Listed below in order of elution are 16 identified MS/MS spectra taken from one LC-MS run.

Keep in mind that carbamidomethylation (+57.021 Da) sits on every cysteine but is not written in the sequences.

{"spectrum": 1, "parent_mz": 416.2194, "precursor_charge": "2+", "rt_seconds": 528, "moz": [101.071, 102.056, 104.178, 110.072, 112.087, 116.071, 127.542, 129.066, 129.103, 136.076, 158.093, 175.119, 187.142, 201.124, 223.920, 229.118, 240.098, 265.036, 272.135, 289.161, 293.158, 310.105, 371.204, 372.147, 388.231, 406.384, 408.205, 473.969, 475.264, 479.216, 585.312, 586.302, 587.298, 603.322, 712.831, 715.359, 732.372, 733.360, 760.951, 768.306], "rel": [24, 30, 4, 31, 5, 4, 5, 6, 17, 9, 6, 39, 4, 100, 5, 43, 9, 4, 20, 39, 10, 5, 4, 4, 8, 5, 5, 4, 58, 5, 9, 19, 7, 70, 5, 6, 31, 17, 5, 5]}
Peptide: VEQSVNR
Confidence: 99%
Other candidates: none in contention
Calculated monoisotopic mass: 830.4246 Da | Precursor error: -0.5 ppm
Matched peaks: 101.071 is immonium Q, 102.056 is immonium E, 112.087 is immonium R-NH3, 158.093 is y1-NH3, 175.119 is y1, 201.124 is a2, 229.118 is b2, 272.135 is y2-NH3, 289.161 is y2, 293.158 is y5-H2O(2+), 371.204 is y3-NH3, 388.231 is y3, 475.264 is y4, 585.312 is y5-H2O, 586.302 is y5-NH3, 603.322 is y5, 732.372 is y6

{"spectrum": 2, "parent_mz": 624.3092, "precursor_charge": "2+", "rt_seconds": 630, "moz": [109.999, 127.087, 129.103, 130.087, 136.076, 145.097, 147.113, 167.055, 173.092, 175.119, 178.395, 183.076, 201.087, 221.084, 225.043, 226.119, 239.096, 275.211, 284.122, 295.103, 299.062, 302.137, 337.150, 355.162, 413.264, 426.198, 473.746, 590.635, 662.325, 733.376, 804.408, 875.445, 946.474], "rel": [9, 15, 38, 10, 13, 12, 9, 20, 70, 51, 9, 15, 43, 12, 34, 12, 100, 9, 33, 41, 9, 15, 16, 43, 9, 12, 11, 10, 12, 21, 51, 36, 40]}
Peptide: EATAAAAEEEKK
Confidence: 99%
Other candidates: none in contention
Calculated monoisotopic mass: 1246.6041 Da | Precursor error: -0.2 ppm | Protein: Os02g0285300 protein (Os02g0285300, Q6K4S7) | Protein positions: 143-154
Matched peaks: 129.103 is y1-H2O, 130.087 is y1-NH3, 147.113 is y1, 173.092 is a2, 183.076 is b2-H2O, 201.087 is b2, 275.211 is y2, 284.122 is b3-H2O, 302.137 is b3, 355.162 is b4-H2O, 426.198 is b5-H2O, 473.746 is y9(2+), 662.325 is y5, 733.376 is y6, 804.408 is y7, 875.445 is y8, 946.474 is y9

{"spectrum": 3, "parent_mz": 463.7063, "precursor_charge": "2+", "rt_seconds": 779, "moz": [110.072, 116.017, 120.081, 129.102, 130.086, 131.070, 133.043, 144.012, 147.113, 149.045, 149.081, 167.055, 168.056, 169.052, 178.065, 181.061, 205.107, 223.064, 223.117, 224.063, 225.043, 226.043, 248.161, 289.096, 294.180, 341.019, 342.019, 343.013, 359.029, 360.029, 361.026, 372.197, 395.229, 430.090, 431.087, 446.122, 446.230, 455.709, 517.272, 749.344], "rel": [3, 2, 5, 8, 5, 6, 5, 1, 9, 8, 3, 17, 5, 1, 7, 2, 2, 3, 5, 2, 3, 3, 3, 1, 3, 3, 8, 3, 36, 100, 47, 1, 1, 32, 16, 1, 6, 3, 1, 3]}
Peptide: CQQDFTK
Confidence: 90%
Other candidates: none in contention
Calculated monoisotopic mass: 925.3964 Da | Precursor error: +1.8 ppm
Matched peaks: 120.081 is immonium F, 129.102 is y1-H2O, 130.086 is y1-NH3, 133.043 is a1, 147.113 is y1, 248.161 is y2, 289.096 is b2, 395.229 is y3, 749.344 is y6-NH3

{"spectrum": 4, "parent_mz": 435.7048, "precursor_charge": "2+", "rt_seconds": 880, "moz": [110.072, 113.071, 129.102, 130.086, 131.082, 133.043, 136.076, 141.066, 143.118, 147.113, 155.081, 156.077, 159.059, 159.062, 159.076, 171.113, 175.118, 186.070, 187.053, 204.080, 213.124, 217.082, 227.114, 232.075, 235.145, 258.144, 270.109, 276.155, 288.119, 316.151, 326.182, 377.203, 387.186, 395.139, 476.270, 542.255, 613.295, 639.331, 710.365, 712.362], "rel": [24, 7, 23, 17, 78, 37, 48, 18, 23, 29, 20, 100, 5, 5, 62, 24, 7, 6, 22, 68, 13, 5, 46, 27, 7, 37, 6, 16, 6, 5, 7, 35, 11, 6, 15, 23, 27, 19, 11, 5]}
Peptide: CAYVTEK
Confidence: 99%
Other candidates: none in contention
Calculated monoisotopic mass: 869.3953 Da | Precursor error: -0.3 ppm | Protein: Fructose-bisphosphate aldolase 3, cytoplasmic (FBA3, Q5N725) | Protein positions: 197-203
Matched peaks: 129.102 is y1-H2O, 130.086 is y1-NH3, 133.043 is a1, 136.076 is immonium Y, 147.113 is y1, 204.080 is a2, 232.075 is b2, 258.144 is y2-H2O, 276.155 is y2, 377.203 is y3, 395.139 is b3, 476.270 is y4, 639.331 is y5, 710.365 is y6

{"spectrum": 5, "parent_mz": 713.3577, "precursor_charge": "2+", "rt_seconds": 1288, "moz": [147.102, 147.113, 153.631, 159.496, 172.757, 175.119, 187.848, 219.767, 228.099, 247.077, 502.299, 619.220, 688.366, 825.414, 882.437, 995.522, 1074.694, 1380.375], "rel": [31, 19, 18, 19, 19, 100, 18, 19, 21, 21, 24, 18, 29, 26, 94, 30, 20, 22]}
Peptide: GTSGQLGHGEIVDR
Confidence: 90%
Other candidates: none in contention
Calculated monoisotopic mass: 1424.7008 Da | Precursor error: +0.0 ppm
Matched peaks: 175.119 is y1, 228.099 is b3-H2O, 502.299 is y4, 688.366 is y6, 825.414 is y7, 882.437 is y8, 995.522 is y9

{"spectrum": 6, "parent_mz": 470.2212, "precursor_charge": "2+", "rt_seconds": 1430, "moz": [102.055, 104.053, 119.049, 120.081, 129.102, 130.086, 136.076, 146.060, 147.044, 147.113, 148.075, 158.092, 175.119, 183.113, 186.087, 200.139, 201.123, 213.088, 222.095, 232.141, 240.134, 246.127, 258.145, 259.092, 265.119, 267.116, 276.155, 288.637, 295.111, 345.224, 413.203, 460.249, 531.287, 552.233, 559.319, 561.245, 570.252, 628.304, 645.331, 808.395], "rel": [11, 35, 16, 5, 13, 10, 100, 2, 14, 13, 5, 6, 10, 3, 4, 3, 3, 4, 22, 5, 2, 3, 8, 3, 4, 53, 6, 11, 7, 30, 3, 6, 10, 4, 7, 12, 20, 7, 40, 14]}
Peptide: MYNADLGR
Confidence: 99%
Other candidates: none in contention
Calculated monoisotopic mass: 938.4280 Da | Precursor error: -0.2 ppm
Matched peaks: 104.053 is immonium M, 136.076 is immonium Y, 158.092 is y1-NH3, 175.119 is y1, 186.087 is internal NA, 232.141 is y2, 267.116 is a2, 295.111 is b2, 345.224 is y3, 460.249 is y4, 531.287 is y5, 628.304 is y6-NH3, 645.331 is y6, 808.395 is y7

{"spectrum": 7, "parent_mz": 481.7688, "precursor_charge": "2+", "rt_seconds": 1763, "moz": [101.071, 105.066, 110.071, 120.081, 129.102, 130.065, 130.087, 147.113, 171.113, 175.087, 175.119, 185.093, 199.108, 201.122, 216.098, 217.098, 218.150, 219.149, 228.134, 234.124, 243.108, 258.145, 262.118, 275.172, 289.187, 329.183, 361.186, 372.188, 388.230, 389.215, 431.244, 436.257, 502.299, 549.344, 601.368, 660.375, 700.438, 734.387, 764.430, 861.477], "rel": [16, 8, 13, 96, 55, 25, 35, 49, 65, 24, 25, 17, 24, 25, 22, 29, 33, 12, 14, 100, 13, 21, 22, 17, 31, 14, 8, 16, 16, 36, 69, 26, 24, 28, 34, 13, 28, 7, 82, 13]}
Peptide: TPSQLFAAK
Confidence: 99%
Other candidates: none in contention
Calculated monoisotopic mass: 961.5233 Da | Precursor error: -0.2 ppm | Protein: Annexin (Os02g0753800, Q0DXH5) | Protein positions: 114-122
Matched peaks: 101.071 is immonium Q, 120.081 is immonium F, 129.102 is y1-H2O, 130.087 is y1-NH3, 147.113 is y1, 171.113 is a2, 185.093 is internal PS, 199.108 is b2, 201.122 is y2-NH3, 216.098 is internal SQ, 218.150 is y2, 258.145 is a3, 275.172 is y5(2+), 289.187 is y3, 329.183 is internal SQL, 431.244 is y8(2+), 436.257 is y4, 549.344 is y5, 660.375 is y6-NH3, 764.430 is y7, 861.477 is y8

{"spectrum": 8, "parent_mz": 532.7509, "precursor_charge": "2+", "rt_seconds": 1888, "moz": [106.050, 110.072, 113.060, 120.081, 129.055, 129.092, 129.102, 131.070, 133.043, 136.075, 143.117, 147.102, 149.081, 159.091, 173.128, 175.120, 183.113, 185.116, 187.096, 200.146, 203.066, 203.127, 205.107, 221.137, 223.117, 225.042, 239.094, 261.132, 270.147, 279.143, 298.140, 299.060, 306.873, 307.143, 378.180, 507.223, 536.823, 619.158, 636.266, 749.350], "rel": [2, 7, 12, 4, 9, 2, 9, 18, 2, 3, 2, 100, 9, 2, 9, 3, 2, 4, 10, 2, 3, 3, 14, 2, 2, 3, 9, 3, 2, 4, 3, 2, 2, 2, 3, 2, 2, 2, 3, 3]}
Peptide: DSLLEEACK
Confidence: 90%
Other candidates: none in contention
Calculated monoisotopic mass: 1063.4856 Da | Precursor error: +1.6 ppm
Matched peaks: 129.102 is y1-H2O, 133.043 is immonium C(cam), 203.066 is b2, 298.140 is b3-H2O, 307.143 is y2, 378.180 is y3, 507.223 is y4, 636.266 is y5, 749.350 is y6

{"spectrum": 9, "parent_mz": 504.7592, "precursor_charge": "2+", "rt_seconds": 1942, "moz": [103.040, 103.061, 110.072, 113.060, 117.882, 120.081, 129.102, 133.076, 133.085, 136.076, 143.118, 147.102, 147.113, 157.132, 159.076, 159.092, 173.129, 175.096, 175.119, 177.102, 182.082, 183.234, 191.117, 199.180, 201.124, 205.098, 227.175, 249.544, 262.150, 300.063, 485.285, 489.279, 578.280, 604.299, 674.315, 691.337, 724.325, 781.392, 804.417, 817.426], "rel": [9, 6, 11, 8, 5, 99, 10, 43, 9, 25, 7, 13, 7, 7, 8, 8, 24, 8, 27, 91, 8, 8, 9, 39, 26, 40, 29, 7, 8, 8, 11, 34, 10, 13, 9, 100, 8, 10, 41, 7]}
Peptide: GFISDNISR
Confidence: 99%
Other candidates: none in contention
Calculated monoisotopic mass: 1007.5036 Da | Precursor error: +0.2 ppm | Protein: Os09g0446200 protein (Os09g0446200, A0A0P0XMI4) | Protein positions: 242-250
Matched peaks: 120.081 is immonium F, 173.129 is internal IS-CO, 175.119 is y1, 177.102 is a2, 201.124 is internal IS, 205.098 is b2, 262.150 is y2, 489.279 is y4, 604.299 is y5, 674.315 is y6-NH3, 691.337 is y6, 804.417 is y7

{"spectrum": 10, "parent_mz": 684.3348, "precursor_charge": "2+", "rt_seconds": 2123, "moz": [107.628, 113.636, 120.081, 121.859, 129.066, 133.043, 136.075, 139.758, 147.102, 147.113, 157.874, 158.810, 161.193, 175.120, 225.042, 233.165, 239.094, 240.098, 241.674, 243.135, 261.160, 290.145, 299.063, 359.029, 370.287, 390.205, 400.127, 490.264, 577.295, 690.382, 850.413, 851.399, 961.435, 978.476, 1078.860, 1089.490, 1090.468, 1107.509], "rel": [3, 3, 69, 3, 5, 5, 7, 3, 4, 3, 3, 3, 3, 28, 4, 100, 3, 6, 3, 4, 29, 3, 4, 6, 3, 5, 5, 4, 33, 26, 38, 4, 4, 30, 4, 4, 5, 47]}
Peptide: FIEQCLSTVDR
Confidence: 99%
Other candidates: none in contention
Calculated monoisotopic mass: 1366.6551 Da | Precursor error: -0.0 ppm | Protein: Purple acid phosphatase (NPP1, Q6ZI95) | Protein positions: 447-457
Matched peaks: 120.081 is immonium F, 133.043 is immonium C(cam), 175.120 is y1, 233.165 is a2, 243.135 is internal IE, 261.160 is b2, 290.145 is y2, 390.205 is b3, 490.264 is y4, 577.295 is y5, 690.382 is y6, 850.413 is y7, 961.435 is b8-H2O, 978.476 is y8, 1089.490 is y9-H2O, 1107.509 is y9

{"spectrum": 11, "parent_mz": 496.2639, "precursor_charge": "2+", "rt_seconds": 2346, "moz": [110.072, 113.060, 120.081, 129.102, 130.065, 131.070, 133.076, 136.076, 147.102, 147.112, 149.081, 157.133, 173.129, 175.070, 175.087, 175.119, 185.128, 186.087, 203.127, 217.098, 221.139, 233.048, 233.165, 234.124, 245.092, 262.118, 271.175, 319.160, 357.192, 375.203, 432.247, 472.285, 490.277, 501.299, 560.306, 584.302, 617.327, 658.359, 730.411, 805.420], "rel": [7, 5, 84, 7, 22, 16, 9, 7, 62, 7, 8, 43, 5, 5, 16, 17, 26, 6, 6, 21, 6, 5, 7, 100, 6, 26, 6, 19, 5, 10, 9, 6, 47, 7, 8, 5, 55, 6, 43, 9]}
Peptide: NFLGGALGDK
Confidence: 99%
Other candidates: none in contention
Calculated monoisotopic mass: 990.5134 Da | Precursor error: -0.2 ppm
Matched peaks: 120.081 is immonium F, 129.102 is y1-H2O, 147.112 is y1, 157.133 is internal AL-CO, 185.128 is internal AL, 186.087 is internal GGA, 234.124 is a2, 245.092 is b2-NH3, 262.118 is b2, 319.160 is y3, 357.192 is b3-H2O, 375.203 is b3, 432.247 is y4, 560.306 is y6, 617.327 is y7, 730.411 is y8

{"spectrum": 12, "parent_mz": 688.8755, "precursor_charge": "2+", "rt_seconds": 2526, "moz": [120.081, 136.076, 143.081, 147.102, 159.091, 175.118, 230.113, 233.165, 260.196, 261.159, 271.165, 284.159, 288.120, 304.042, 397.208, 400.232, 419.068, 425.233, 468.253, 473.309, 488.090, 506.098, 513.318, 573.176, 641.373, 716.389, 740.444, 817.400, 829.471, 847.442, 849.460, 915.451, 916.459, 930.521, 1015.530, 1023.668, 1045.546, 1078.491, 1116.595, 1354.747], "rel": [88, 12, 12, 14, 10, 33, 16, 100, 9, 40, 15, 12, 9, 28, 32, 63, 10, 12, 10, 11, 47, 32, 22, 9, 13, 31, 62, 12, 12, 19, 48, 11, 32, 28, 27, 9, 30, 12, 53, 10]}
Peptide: IFADTLENGGVIK
Confidence: 99%
Other candidates: none in contention
Calculated monoisotopic mass: 1375.7347 Da | Precursor error: +1.2 ppm
Matched peaks: 120.081 is immonium F, 233.165 is a2, 260.196 is y2, 261.159 is b2, 288.120 is internal ADT, 473.309 is y5, 716.389 is y7, 829.471 is y8, 930.521 is y9, 1045.546 is y10, 1116.595 is y11

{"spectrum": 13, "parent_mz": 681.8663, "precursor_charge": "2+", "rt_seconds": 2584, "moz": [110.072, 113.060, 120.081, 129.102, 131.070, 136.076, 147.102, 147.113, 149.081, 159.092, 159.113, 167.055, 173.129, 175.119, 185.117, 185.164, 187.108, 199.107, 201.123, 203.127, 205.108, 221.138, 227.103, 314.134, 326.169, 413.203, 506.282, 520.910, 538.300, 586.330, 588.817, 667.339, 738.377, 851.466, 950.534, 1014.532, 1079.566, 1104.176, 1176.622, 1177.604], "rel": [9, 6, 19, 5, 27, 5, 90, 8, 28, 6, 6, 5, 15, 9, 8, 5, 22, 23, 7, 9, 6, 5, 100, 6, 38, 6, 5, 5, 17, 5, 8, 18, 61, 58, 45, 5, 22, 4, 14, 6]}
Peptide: VSPEVIAEYTVR
Confidence: 99%
Other candidates: none in contention
Calculated monoisotopic mass: 1361.7191 Da | Precursor error: -0.8 ppm | Protein: Fructose-bisphosphate aldolase 1, cytoplasmic (FBA1, P17784) | Protein positions: 238-249
Matched peaks: 136.076 is immonium Y, 159.113 is a2, 175.119 is y1, 187.108 is b2, 314.134 is internal SPE, 326.169 is internal PEV, 413.203 is b4, 538.300 is y4, 588.817 is y10(2+), 667.339 is y5, 738.377 is y6, 851.466 is y7, 950.534 is y8, 1079.566 is y9, 1176.622 is y10

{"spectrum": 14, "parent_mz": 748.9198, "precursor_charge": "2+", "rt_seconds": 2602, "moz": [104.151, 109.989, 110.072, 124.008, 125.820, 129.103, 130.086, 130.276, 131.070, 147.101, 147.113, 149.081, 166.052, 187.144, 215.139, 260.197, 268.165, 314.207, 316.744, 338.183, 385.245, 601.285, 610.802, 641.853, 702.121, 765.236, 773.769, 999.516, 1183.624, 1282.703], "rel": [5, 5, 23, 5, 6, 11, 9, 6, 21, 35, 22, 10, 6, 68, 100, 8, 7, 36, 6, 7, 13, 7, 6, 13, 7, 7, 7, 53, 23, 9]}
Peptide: TLVAIGTHDLDTLK
Confidence: 90%
Other candidates: none in contention
Calculated monoisotopic mass: 1495.8246 Da | Precursor error: +0.3 ppm
Matched peaks: 110.072 is immonium H, 129.103 is y1-H2O, 130.086 is y1-NH3, 147.113 is y1, 187.144 is a2, 215.139 is b2, 260.197 is y2, 314.207 is b3, 385.245 is b4, 641.853 is y12(2+), 999.516 is y9, 1183.624 is y11, 1282.703 is y12

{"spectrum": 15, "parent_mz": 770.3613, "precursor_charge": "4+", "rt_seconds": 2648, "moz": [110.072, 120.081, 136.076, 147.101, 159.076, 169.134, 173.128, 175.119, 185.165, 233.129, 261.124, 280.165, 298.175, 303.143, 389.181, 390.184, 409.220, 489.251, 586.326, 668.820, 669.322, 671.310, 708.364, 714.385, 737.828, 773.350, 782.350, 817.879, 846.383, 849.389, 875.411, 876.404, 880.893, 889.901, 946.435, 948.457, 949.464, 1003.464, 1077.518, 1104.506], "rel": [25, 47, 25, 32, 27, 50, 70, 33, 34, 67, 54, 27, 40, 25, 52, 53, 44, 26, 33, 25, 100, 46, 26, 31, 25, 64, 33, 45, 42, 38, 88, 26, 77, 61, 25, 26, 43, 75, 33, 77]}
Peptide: SPLDTEGHGTHTASTAAGSPVTGAGFFDYAR
Confidence: 90%
Other candidates: none in contention
Calculated monoisotopic mass: 3077.4115 Da | Precursor error: +1.5 ppm | Protein: Os02g0779200 protein (Os02g0779200, Q0DX23) | Protein positions: 218-248
Matched peaks: 110.072 is immonium H, 120.081 is immonium F, 136.076 is immonium Y, 159.076 is internal GT, 175.119 is y1, 280.165 is b3-H2O, 298.175 is b3, 409.220 is y3, 671.310 is y5, 737.828 is b15-H2O(2+), 773.350 is b16-H2O(2+), 782.350 is b16(2+), 817.879 is b17(2+), 846.383 is b18(2+), 875.411 is y7, 880.893 is b19-H2O(2+), 889.901 is b19(2+), 946.435 is y8, 1003.464 is y9, 1104.506 is y10

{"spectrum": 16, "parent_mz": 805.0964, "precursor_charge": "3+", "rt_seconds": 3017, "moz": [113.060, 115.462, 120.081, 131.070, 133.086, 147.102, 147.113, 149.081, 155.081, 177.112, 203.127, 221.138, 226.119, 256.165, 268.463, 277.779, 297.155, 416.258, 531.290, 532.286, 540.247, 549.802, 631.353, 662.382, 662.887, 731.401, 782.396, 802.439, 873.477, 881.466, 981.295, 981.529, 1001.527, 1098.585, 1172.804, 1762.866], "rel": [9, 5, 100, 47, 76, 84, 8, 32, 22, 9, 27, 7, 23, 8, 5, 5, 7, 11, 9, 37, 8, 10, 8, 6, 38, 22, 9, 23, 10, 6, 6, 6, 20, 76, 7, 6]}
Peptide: IAAVGPSADVLSSFPGAAATVDLAGR
Confidence: 90%
Other candidates: none in contention
Calculated monoisotopic mass: 2412.2649 Da | Precursor error: +1.0 ppm | Protein: Amidohydrolase family protein, expressed (LOC_Os12g28270, Q2QRA2) | Protein positions: 41-66
Matched peaks: 120.081 is immonium F, 226.119 is internal PGA, 256.165 is b3, 297.155 is internal PGAA, 416.258 is y4, 531.290 is y5, 549.802 is y12(2+), 731.401 is y7, 782.396 is b9, 802.439 is y8, 873.477 is y9, 881.466 is b10, 1001.527 is y11, 1098.585 is y12

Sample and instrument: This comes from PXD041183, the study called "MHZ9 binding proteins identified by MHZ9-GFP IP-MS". Source organism: Oryza sativa. The sample: material: etiolated seedlings; treatment: ethylene; dose: 10 μL/L; time: 8 h ethylene, 2-day-old seedlings; extract: GFP-Trap immunoprecipitation. The sample was digested using trypsin. What were the spectra measured on? Q Exactive.